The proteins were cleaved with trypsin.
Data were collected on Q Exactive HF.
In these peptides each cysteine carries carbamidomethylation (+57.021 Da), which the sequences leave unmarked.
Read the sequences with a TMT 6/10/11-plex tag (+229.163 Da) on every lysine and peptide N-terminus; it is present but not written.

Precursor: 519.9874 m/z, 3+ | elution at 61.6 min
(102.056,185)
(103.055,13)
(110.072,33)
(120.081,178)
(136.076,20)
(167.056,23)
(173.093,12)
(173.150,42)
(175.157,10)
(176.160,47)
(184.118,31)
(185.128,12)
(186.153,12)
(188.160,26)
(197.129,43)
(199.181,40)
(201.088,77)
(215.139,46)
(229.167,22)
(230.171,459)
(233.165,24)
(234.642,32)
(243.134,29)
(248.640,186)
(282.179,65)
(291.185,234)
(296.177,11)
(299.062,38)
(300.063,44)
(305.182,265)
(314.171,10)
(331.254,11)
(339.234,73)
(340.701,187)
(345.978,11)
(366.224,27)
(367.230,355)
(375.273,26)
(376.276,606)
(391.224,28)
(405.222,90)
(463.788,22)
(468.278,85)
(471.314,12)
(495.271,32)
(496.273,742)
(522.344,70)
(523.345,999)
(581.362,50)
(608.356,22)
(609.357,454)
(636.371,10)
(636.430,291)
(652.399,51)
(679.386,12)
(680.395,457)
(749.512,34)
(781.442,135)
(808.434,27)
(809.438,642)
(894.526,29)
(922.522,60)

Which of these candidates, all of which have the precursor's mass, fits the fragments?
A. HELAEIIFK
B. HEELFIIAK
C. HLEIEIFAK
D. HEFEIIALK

Final answer: A, HELAEIIFK. A count of matched b and y ions gives 15 for A, 5 for B, 5 for C and 5 for D.

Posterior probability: 99%
Identified fragments:
523.345	y2
496.273	b2
809.438	b5
376.276	y1
230.171	intact tag
680.395	b4
609.357	b3
367.230	b1
636.430	y3
305.182	b3++
340.701	b4++
248.640	b2++
102.056	immonium E
120.081	immonium F
781.442	a5
405.222	b5++
468.278	a2
201.088	AE internal
339.234	a1
922.522	b6
652.399	a4
581.362	a3
215.139	EL-CO internal
749.512	y4
110.072	immonium H
184.118	b1++
894.526	a6
243.134	EL internal
185.128	LA internal
173.093	AE-CO internal
296.177	b3-H2O++
314.171	ELA internal